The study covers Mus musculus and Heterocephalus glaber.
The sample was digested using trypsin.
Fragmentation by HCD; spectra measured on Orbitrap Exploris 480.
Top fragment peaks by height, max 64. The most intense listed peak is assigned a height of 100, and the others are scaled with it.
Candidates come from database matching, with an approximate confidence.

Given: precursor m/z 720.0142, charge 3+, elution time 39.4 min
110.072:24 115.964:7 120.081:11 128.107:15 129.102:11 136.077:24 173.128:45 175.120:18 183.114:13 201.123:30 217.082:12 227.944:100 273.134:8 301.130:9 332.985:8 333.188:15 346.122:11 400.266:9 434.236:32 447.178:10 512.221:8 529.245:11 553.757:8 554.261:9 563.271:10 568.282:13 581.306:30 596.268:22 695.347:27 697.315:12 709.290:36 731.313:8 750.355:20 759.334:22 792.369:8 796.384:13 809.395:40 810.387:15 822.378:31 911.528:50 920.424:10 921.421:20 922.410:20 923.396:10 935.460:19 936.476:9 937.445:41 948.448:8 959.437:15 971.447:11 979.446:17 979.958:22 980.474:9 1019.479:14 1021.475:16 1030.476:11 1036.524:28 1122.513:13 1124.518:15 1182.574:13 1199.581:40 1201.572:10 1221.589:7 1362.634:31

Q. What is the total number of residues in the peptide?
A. 18 residues long.

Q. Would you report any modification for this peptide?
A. No, nothing to report.

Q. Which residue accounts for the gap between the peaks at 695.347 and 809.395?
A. Measured gap 114.048 versus residue mass 114.043: a match to asparagine (N).

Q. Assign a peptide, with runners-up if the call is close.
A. VTSEELHYYVQNNFTSAR (confidence 99%)

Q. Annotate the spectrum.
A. a2 (173.13) | y8 (937.45) | y10 (1199.58) | y7 (809.40) | y4 (434.24) | y11 (1362.63) | b2 (201.12) | y5 (581.31) | y9 (1036.52) | y6 (695.35) | imm(Y) (136.08) | imm(H) (110.07) | y12(2+) (750.36) | y1 (175.12) | y16(2+) (979.45) | y17-17(2+) (1021.48) | y3 (333.19) | b8 (959.44) | y9-17 (1019.48) | b7 (796.38) | b2-18 (183.11) | b9 (1122.51) | int. SE (217.08) | imm(F) (120.08) | int. SEE (346.12) | y8-17 (920.42) | int. YYVQ (554.26) | int. HY (301.13) | int. HY-28 (273.13) | y7-17 (792.37) | b10 (1221.59)

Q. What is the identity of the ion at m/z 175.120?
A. Assignment for m/z 175.120: y1, i.e. the last residue (R), charge 1+.

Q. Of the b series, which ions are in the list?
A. b2, b7, b8, b9 and b10.